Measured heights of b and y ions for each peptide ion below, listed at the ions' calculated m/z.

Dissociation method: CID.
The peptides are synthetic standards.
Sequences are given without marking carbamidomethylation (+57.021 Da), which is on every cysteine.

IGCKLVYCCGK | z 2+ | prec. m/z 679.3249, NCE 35
204.134 2 y2
331.143 27 b3
364.165 16 y3
450.209 2 y7²⁺
459.238 20 b4
514.257 8 y8²⁺
524.196 38 y4
572.323 36 b5
594.272 45 y9²⁺
606.272 1 b10²⁺
622.783 55 y10²⁺
671.391 71 b6
687.259 80 y5
786.327 99 y6
834.454 23 b7
899.411 100 y7
994.485 9 b8
1027.506 24 y8
1154.516 7 b9
1187.537 2 y9
1211.537 6 b10
1244.558 1 y10

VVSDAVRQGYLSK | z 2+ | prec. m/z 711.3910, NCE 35
199.144 1 b2
234.145 22 y2
286.176 4 b3
347.229 23 y3
348.190 5 y6²⁺
364.208 1 b7²⁺
401.203 6 b4
426.240 2 y7²⁺
428.238 2 b8²⁺
456.749 4 b9²⁺
472.240 12 b5
510.292 10 y4
511.293 54 y9²⁺
538.280 7 b10²⁺
567.314 16 y5
568.807 20 y10²⁺
571.309 11 b6
594.822 5 b11²⁺
612.323 100 y11²⁺
638.338 9 b12²⁺
661.857 34 y12²⁺
695.372 28 y6
727.410 21 b7
851.473 42 y7
855.468 13 b8
912.490 19 b9
950.542 22 y8
1021.579 24 y9
1075.553 62 b10
1136.606 10 y10
1188.637 96 b11
1223.638 44 y11
1275.669 34 b12
1322.706 1 y12

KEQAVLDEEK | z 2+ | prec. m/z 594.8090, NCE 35
258.145 47 b2
276.155 34 y2
317.158 1 y5²⁺
386.203 7 b3
392.714 1 b7²⁺
402.211 1 y7²⁺
405.198 34 y3
457.235 14 b8²⁺
457.241 14 b4
466.240 3 y8²⁺
520.225 31 y4
530.761 20 y9²⁺
556.309 27 b5
633.309 52 y5
669.393 17 b6
732.377 38 y6
784.420 70 b7
803.415 39 y7
913.463 74 b8
931.473 46 y8
1042.505 43 b9
1060.516 100 y9

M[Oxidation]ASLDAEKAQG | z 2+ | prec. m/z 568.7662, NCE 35
204.098 4 y2
219.080 22 b2
275.135 3 y3
306.112 8 b3
359.672 1 y7²⁺
403.230 15 y4
419.196 5 b4
431.702 2 b8²⁺
467.221 8 b9²⁺
531.250 100 b10²⁺
532.273 13 y5
534.223 14 b5
603.310 19 y6
605.260 5 b6
718.337 38 y7
734.303 12 b7
831.421 23 y8
862.398 8 b8
918.453 24 y9
933.435 23 b9
989.490 1 y10
1061.493 1 b10

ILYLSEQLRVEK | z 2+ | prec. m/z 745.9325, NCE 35
227.175 10 b2
276.155 3 y2
375.224 9 y3
386.737 1 y6²⁺
390.239 28 b3
451.259 1 y7²⁺
494.775 8 y8²⁺
503.323 6 b4
531.325 26 y4
551.317 17 y9²⁺
558.824 6 b9²⁺
590.355 1 b5
608.358 2 b10²⁺
632.848 100 y10²⁺
644.409 21 y5
672.880 3 b11²⁺
689.390 33 y11²⁺
719.397 4 b6
772.468 26 y6
847.456 8 b7
901.510 28 y7
960.540 5 b8
988.542 92 y8
1101.626 34 y9
1116.641 21 b9
1215.710 24 b10
1264.690 32 y10
1344.752 28 b11
1377.774 1 y11

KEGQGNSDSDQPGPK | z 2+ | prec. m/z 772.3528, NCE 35
301.187 14 y3
351.164 5 b7²⁺
398.240 23 y4
408.678 6 b8²⁺
465.712 5 y9²⁺
500.246 2 b5
526.298 43 y5
573.737 11 b11²⁺
614.289 3 b6
615.273 4 y12²⁺
622.263 5 b12²⁺
641.325 29 y6
650.774 6 b13²⁺
699.300 19 b14²⁺
708.305 20 y14²⁺
728.357 51 y7
816.348 36 b8
843.384 6 y8
930.416 28 y9
1018.407 100 b10
1044.459 4 y10
1101.481 38 y11
1146.466 26 b11
1229.539 3 y12
1243.519 9 b12
1286.561 26 y13
1300.540 3 b13
1415.603 12 y14

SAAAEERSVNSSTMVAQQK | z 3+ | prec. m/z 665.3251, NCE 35
202.119 1 y3²⁺
230.114 3 b3
275.171 4 y2
287.171 2 y5²⁺
301.151 5 b4
352.692 5 y6²⁺
358.172 1 b7²⁺
403.215 40 y7²⁺
403.230 40 y3
430.193 6 b5
446.731 2 y8²⁺
451.222 12 b9²⁺
474.267 65 y4
490.247 4 y9²⁺
508.244 18 b10²⁺
547.269 18 y10²⁺
551.760 20 b11²⁺
559.236 6 b6
573.336 64 y5
596.803 17 y11²⁺
640.319 8 y12²⁺
645.800 28 b13²⁺
704.376 45 y6
715.337 8 b7
760.854 81 b15²⁺
796.373 100 b16²⁺
802.369 8 b8
805.424 42 y7
847.412 75 y15²⁺
882.931 30 y16²⁺
892.456 13 y8
901.437 26 b9
953.968 2 y18²⁺
979.488 9 y9
1015.480 5 b10
1093.531 19 y10
1102.512 4 b11
1189.544 4 b12
1290.592 2 b13
1421.633 1 b14
1520.701 1 b15
1591.738 1 b16